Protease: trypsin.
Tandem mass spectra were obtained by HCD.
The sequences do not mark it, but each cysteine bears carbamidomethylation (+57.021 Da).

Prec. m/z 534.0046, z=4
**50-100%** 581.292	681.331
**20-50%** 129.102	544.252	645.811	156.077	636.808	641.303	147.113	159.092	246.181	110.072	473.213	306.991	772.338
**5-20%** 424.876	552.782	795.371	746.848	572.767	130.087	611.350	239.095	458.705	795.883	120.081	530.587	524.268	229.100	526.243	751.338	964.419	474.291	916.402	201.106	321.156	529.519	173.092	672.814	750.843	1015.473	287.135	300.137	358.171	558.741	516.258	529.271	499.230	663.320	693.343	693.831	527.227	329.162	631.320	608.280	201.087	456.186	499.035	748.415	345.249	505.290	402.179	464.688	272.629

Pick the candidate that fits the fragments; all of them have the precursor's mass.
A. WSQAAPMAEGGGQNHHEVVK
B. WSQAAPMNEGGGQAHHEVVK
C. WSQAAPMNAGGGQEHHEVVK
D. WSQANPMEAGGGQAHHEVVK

Pick A, WSQAAPMAEGGGQNHHEVVK. Matched b and y ions by option: 19 for A, 15 for B, 15 for C and 9 for D.

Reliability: 99%
Identified fragments: y11 2+ 581.29 | y13 2+ 681.33 | y1-H2O 129.10 | b5 544.25 | y12 2+ 645.81 | y12-H2O 2+ 636.81 | b6 641.30 | y1 147.11 | imm(W) 159.09 | y2 246.18 | imm(H) 110.07 | b4 473.21 | b7 772.34 | y10 2+ 552.78 | y15 2+ 795.37 | y14 2+ 746.85 | y1-NH3 130.09 | y5 611.35 | y15 3+ 530.59 | y9 2+ 524.27 | int. PM 229.10 | b5-H2O 526.24 | y4 474.29 | int. PM-CO 201.11 | int. AE-CO 173.09 | y13-NH3 2+ 672.81 | int. SQA 287.14 | int. APM 300.14 | int. SQAA 358.17 | a5 516.26 | b5-NH3 527.23 | int. AE 201.09 | b4-NH3 456.19 | y6 748.42 | y3 345.25 | b3 402.18